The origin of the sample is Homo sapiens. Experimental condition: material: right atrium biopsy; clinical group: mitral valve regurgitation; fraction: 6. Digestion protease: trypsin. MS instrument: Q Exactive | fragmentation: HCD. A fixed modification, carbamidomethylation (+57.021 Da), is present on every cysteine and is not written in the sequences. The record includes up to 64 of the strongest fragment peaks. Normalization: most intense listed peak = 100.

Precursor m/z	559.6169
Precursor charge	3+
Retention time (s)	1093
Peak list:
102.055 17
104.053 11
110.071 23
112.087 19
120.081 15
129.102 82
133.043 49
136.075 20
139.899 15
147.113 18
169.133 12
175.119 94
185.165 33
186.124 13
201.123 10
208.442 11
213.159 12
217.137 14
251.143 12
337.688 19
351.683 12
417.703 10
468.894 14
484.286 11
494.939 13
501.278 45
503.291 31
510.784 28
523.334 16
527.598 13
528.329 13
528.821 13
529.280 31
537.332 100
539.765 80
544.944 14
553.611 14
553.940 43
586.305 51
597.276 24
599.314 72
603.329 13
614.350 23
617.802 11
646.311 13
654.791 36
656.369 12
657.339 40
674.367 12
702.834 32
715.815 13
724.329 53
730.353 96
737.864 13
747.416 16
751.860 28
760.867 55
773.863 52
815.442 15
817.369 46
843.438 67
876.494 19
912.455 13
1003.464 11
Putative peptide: IVRDDMLCAGNTRR
Match probability: 99%
Mass error: +2.5 ppm | Bonds covered: 9 of 13 | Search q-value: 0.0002 | Measured neutral mass: 1675.829 Da | Residues whose order the peaks leave open: I1-V2, G10-R13
Matched peaks: 730.353 = b6; 175.119 = y1; 539.765 = y9^2; 599.314 = b5; 843.438 = b7; 724.329 = y12-NH3^2; 773.863 = y13-NH3^2; 586.305 = y5-NH3; 133.043 = immonium C(cam); 817.369 = y7-NH3; 553.940 = precursor-NH3^3; 657.339 = y6-NH3; 654.791 = y11^2; 185.165 = a2; 529.280 = y4-NH3; 751.860 = b13^2; 597.276 = y10^2; 112.087 = immonium R-NH3; 337.688 = y6^2; 815.442 = a7; 553.611 = precursor-H2O^3; 603.329 = y5; 213.159 = b2; 674.367 = y6; 484.286 = b4; 104.053 = immonium M; 1003.464 = b8; 417.703 = y7^2